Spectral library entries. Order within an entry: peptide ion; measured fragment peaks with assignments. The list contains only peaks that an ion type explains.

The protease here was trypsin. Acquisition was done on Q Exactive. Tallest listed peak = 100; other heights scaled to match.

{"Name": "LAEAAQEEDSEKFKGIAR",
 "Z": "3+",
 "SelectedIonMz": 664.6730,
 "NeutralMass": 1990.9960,
 "moz": [120.08,157.13,171.11,173.09,175.12,183.08,185.13,199.07,200.10,201.09,217.08,245.08,246.16,258.11,271.14,272.12,314.17,416.26,518.30,544.36,575.81,640.33,691.43,704.86,759.88,760.38,768.88,804.41,819.53,839.93,904.44,948.57,1035.60,1150.62,1279.67,1408.70],
 "RelativeIntensity": [23,100,12,29,62,17,89,13,28,56,13,12,23,16,15,37,24,58,19,31,15,22,42,21,15,46,12,32,30,22,14,17,28,29,21,16],
 "ion": ["imm(F)","a(2)+","internal GI","internal AE-CO","y(1)+","internal AE-H2O","b(2)+","internal SE-H2O","internal AQ","internal AE","internal SE","internal ED","y(2)+","internal QE","internal AAQ","internal AEA","b(3)+","y(4)+","y(9)++","y(5)+","y(10)++","y(11)++","y(6)+","y(12)++","y(13)-H2O++","y(13)-NH3++","y(13)++","y(14)++","y(7)+","y(15)++","y(16)++","y(8)+","y(9)+","y(10)+","y(11)+","y(12)+"]}
How sure: confident

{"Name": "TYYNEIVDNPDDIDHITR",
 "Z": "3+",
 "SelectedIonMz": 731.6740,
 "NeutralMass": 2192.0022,
 "moz": [136.08,175.12,185.09,185.16,187.11,197.13,201.12,213.09,213.16,215.10,215.14,216.10,226.08,229.12,230.08,237.12,243.13,244.09,250.12,265.12,276.17,278.11,327.13,328.11,352.20,357.18,389.25,407.16,435.23,526.31,532.26,541.27,598.29,641.34,754.42,869.45,984.47,1081.53,1195.57,1310.60,1409.66],
 "RelativeIntensity": [55,11,3,7,4,6,4,6,4,6,12,6,6,4,4,100,7,22,3,22,12,19,3,8,3,12,7,17,3,41,3,18,3,13,13,14,7,27,7,8,5],
 "ion": ["imm(Y)","y(1)+","internal PD-CO","internal IV-CO","internal VD-CO","internal IT-H2O","internal DI-CO","internal PD","internal IV","internal VD","internal IT","internal NE-CO","internal NE-H2O","internal DI","internal DN","a(2)+","internal EI","internal NE","internal YN-CO","b(2)+","y(2)+","internal YN","internal DNP","internal PDD","internal HIT","internal NEI","y(3)+","internal YNE","y(7)++","y(4)+","y(9)-H2O++","y(9)++","y(10)++","y(5)+","y(6)+","y(7)+","y(8)+","y(9)+","y(10)+","y(11)+","y(12)+"]}
How sure: confident

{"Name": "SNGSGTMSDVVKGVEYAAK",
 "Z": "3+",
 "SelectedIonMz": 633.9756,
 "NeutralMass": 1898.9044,
 "moz": [129.10,130.09,136.08,147.11,157.10,159.08,172.07,174.09,184.07,185.06,200.14,201.12,202.08,218.15,228.17,229.12,241.09,242.08,259.10,286.14,289.19,302.14,334.11,433.24,452.25,563.28,581.29,680.36,698.86,719.37,737.38,777.90,778.40,865.48,964.54,1063.62,1178.64,1265.67],
 "RelativeIntensity": [100,24,24,31,11,9,7,9,8,32,10,7,57,35,7,6,8,15,16,7,20,12,11,10,24,6,15,7,8,12,63,7,7,39,25,7,7,14],
 "ion": ["y(1)-H2O+","y(1)-NH3+","imm(Y)","y(1)+","internal GV","internal GT","internal NG","a(2)+","b(2)-H2O+","b(2)-NH3+","y(2)-H2O+","y(2)-NH3+","b(2)+","y(2)+","internal VK","internal VE","b(3)-H2O+","b(3)-NH3+","b(3)+","internal GVE","y(3)+","internal SDV","internal MSD","y(8)++","y(4)+","y(5)-H2O+","y(5)+","y(6)+","y(13)++","y(7)-H2O+","y(7)+","y(15)++","y(15)++ iso1","y(8)+","y(9)+","y(10)+","y(11)+","y(12)+"]}
How sure: confident